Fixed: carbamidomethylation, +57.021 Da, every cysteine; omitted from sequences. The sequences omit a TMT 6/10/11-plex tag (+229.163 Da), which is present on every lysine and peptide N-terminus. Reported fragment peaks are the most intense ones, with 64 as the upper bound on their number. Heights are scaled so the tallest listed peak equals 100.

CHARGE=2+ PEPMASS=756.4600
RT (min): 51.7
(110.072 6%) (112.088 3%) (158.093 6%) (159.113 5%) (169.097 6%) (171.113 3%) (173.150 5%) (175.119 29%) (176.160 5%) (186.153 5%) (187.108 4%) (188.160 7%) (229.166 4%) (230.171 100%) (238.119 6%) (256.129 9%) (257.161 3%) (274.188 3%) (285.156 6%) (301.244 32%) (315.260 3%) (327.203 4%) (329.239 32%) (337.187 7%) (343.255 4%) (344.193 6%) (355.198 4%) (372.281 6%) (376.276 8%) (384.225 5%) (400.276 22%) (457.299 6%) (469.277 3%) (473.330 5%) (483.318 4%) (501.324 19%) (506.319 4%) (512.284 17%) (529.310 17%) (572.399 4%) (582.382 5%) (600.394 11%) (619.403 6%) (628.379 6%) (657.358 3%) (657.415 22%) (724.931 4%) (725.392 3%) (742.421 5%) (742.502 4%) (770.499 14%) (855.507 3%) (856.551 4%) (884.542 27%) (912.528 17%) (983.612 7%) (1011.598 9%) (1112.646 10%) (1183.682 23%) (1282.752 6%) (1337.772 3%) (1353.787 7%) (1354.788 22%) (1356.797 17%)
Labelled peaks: 175.12 y1, 274.19 y2, 529.31 y5, 628.38 y6, 742.42 y7, 855.51 y8, 912.53 y9, 1011.60 y10, 1112.65 y11, 1183.68 y12, 329.24 b1, 400.28 b2, 501.32 b3, 600.39 b4, 657.42 b5, 770.50 b6, 884.54 b7, 983.61 b8, 158.09 y1-NH3, 257.16 y2-NH3, 344.19 y3-NH3, 512.28 y5-NH3, 725.39 y7-NH3, 483.32 b3-H2O, 582.38 b4-H2O, 301.24 a1, 372.28 a2, 473.33 a3, 572.40 a4, 742.50 a6, 856.55 a7, 159.11 internal SV-CO, 169.10 internal PA, 171.11 internal GL, 187.11 internal SV, 238.12 internal PAS-H2O, 256.13 internal PAS, 285.16 internal GLN, 327.20 internal LNV, 355.20 internal VPAS, 384.23 internal VGLN, 112.09 R-NH3 immonium, 230.17 tag ion
Proposed peptide: VATVGLNVPASVR
Confidence in the match: near certain
Also possible: nothing close
Modifications: only the fixed ones | Precursor error: +1.3 ppm | Explained intensity: 80% | Bonds covered: 10 of 12 | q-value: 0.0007 | Protein's organism: Mus musculus | Precursor neutral mass: 1510.905 Da | Termini: one end was not made by the enzyme

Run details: This one is from Mus musculus. Conditions of this sample: material: skeletal muscle. The peptides result from digestion with trypsin. The peptides were measured on Q Exactive HF.